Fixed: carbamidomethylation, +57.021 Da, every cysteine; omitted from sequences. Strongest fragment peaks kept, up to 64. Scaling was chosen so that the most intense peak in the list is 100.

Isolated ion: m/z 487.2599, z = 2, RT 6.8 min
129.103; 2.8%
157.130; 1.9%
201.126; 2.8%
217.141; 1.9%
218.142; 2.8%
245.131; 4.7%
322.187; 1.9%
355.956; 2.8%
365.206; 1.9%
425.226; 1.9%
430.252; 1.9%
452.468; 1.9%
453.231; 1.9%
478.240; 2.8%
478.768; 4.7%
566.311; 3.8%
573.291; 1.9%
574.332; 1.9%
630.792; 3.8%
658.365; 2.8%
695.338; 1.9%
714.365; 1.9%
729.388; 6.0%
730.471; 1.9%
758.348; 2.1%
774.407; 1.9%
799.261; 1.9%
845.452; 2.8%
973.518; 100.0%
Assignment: MIAHLSSSK
Probability: 0.90
Not ruled out: nothing close
PTMs: none
Calculated mass: 972.5063 Da
Precursor mass error: -1.0 ppm
Bonds covered: 3 of 8
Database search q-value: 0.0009
Ions assigned: precursor 973.518 | y7 729.388 | b2 245.131 | b5 566.311 | y1-H2O 129.103 | b4 453.231

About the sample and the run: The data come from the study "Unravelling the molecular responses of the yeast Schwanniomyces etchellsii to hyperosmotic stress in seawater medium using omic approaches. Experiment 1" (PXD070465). Schwanniomyces etchellsii was grown in freshwater-based (YPD) or seawater-based (SW-YPD) medium and sampled at different growth stages. Proteomes were compared to find molecular features behind its halotolerance. Sample details: organism: Schwanniomyces etchellsii; strain: CECT 11406; material: yeast cells. The protease here was trypsin. Instrument of acquisition: TripleTOF 6600+.